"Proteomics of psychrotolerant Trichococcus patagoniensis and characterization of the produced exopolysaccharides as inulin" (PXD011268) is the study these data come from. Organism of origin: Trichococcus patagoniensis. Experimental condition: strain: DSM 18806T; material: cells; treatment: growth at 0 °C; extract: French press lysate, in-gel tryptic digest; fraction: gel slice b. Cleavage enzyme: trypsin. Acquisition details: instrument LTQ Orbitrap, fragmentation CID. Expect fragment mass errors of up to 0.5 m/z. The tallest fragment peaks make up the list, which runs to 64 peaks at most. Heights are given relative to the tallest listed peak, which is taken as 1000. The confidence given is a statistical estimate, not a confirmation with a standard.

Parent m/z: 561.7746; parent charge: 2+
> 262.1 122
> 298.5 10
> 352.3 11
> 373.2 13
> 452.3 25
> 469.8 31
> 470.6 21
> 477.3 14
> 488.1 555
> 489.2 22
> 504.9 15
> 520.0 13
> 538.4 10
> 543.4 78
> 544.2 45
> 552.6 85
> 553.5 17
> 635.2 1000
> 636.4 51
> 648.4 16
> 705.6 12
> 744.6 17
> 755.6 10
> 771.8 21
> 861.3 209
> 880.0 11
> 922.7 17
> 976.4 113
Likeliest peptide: LSYRDPEDK (confidence 0.99)
Modified residues: none
Chemical formula: C48H75N13O18
Theoretical neutral mass: 1121.5353 Da
Mass error: -0.6 ppm
Intensity explained: 82%
Bonds covered: 3 of 8
Protein match: Threonine--tRNA ligase (thrS, A0A2T5IQX5)
Protein positions: 422-430
Taxon: Trichococcus patagoniensis
Neutral mass: 1121.535 Da
Order not fixed by the main ion series: L1-D5, P6-E7
Annotated peaks: b5 635.2; y4 488.1; b7 861.3; y2 262.1; b8 976.4; prec-H2O(2+) 552.6; y4 13C 489.2